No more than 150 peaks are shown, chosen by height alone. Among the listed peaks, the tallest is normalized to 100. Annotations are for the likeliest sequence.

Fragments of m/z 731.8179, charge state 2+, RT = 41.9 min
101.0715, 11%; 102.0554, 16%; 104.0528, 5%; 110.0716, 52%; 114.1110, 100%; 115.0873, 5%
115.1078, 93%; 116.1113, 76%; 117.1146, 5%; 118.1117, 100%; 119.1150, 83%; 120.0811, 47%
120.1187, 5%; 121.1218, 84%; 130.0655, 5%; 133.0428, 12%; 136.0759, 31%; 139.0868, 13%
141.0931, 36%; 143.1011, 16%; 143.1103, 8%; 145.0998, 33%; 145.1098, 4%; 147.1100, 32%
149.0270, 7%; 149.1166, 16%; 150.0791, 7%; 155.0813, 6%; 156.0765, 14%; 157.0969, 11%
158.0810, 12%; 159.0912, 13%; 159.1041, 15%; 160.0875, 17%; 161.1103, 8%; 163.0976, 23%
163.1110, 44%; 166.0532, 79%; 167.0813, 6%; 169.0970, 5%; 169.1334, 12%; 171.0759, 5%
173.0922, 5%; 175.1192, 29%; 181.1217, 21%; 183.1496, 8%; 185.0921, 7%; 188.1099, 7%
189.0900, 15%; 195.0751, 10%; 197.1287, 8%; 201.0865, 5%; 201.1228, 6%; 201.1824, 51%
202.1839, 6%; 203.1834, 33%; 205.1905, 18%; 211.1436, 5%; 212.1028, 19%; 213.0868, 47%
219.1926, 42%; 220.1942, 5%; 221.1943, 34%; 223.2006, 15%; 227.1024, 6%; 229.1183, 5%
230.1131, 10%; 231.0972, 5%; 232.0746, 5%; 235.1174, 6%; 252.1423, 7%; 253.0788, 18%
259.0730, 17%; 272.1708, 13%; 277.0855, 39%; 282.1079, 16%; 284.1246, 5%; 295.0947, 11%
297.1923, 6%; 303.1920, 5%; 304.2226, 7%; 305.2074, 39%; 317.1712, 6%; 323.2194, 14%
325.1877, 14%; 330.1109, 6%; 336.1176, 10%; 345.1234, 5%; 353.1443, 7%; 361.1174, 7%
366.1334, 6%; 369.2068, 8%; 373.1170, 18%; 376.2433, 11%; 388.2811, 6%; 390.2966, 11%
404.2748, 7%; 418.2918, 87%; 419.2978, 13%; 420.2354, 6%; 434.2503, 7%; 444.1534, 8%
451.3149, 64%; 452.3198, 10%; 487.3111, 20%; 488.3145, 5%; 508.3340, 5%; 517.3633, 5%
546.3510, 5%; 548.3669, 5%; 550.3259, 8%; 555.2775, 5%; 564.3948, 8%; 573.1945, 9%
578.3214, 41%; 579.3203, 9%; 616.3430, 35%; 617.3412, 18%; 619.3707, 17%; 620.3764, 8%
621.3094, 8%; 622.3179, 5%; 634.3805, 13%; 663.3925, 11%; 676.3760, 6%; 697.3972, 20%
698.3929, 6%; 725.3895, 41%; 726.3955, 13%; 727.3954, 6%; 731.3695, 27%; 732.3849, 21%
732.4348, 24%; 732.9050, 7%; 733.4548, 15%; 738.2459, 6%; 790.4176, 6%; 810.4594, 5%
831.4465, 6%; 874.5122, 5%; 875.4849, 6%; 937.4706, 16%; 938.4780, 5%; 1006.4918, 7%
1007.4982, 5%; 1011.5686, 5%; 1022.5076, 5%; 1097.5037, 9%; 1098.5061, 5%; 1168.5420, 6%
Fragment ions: 118.1117 -> tag reporter | 114.1110 -> tag reporter | 115.1078 -> tag reporter | 418.2918 -> b1 | 121.1218 -> tag reporter | 119.1150 -> tag reporter | 166.0532 -> y1 | 116.1113 -> tag reporter | 578.3214 -> b2 | 725.3895 -> b3 | 277.0855 -> y2-H2O | 697.3972 -> a3 | 373.1170 -> internal-PDC[Carbamidomethyl] | 102.0554 -> imm E | 937.4706 -> b5 | 726.3955 -> b3 iso1 | 419.2978 -> b1 iso1 | 133.0428 -> imm C(cam) | 390.2966 -> a1 | 295.0947 -> y2 | 579.3203 -> b2 iso1 | 1097.5037 -> b6 | 573.1945 -> internal-PDC[Carbamidomethyl]AE | 550.3259 -> a2 | 444.1534 -> internal-PDC[Carbamidomethyl]A | 361.1174 -> internal-C[Carbamidomethyl]AE | 727.3954 -> b3 iso2 | 1168.5420 -> b7 | 366.1334 -> y3 | 738.2459 -> y6 | 1098.5061 -> b6 iso1 | 120.1187 -> tag reporter | 938.4780 -> b5 iso1 | 117.1146 -> tag reporter | 231.0972 -> y2-CH4SO | 104.0528 -> imm M
Leading candidate: [iTRAQ8plex]-LC[Carbamidomethyl]FPDC[Carbamidomethyl]AEM[Oxidation] (confidence 0.99)
PTMs: an iTRAQ 8-plex tag on the N-terminus, carbamidomethylation on C2, carbamidomethylation on C6 and oxidation on M9
Elemental formula: C54[13C]7H95N14[15N]O20S3
Calculated monoisotopic mass: 1461.6245 Da
Error: -2.2 ppm
Stretches of unproven order: P4-D5

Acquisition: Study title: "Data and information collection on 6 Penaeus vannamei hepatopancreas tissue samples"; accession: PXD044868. Material from Penaeus vannamei was analysed. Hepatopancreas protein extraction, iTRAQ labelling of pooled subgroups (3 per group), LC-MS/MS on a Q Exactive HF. Experimental condition: material: hepatopancreas; treatment: white spot syndrome virus infection; time: 12 h post infection. Cleavage enzyme: trypsin. The instrument used was Q Exactive HF.